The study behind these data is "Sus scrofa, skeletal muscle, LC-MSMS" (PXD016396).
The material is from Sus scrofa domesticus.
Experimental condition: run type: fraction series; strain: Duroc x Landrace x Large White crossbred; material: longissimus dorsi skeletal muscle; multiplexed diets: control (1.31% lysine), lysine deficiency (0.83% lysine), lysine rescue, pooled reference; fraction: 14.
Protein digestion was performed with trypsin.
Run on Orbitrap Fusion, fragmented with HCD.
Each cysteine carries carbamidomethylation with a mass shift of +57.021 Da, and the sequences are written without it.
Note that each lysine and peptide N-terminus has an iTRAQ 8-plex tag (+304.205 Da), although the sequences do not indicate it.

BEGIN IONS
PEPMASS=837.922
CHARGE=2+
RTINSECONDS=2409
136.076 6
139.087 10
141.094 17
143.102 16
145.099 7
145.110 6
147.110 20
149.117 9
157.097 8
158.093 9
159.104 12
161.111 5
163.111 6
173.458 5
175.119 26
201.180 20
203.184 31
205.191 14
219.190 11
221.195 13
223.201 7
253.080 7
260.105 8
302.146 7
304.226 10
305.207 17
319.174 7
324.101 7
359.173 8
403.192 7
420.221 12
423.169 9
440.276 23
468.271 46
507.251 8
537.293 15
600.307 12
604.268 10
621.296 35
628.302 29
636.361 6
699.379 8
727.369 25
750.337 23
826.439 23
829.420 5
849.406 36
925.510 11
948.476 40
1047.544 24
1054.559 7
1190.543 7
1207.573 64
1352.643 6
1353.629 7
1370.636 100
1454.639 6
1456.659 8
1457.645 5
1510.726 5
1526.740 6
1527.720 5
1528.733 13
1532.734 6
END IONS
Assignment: YCVVVENSTGSR
Reliability: very high, 99%
Close rivals: none close
Modified residues: only the fixed ones; Elemental formula: C63[13C]7H115N20[15N]O24S; Calculated monoisotopic mass: 1673.8350 Da; Explained intensity: 54%; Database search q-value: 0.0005; Order taken from the database: G10-S11
Fragment ions: {"175.119": "y(1)", "319.174": "y(3)", "420.221": "y(4)", "507.251": "y(5)", "621.296": "y(6)", "750.337": "y(7)", "849.406": "y(8)", "948.476": "y(9)", "1047.544": "y(10)", "1207.573": "y(11)", "468.271": "b(1)", "628.302": "b(2)", "727.369": "b(3)", "826.439": "b(4)", "925.510": "b(5)", "1054.559": "b(6)", "158.093": "y(1)-NH3", "302.146": "y(3)-NH3", "403.192": "y(4)-NH3", "604.268": "y(6)-NH3", "1190.543": "y(11)-NH3", "440.276": "a(1)", "600.307": "a(2)", "699.379": "a(3)", "829.420": "precursor-NH3²⁺", "260.105": "internal CV", "359.173": "internal CVV", "136.076": "imm. Y"}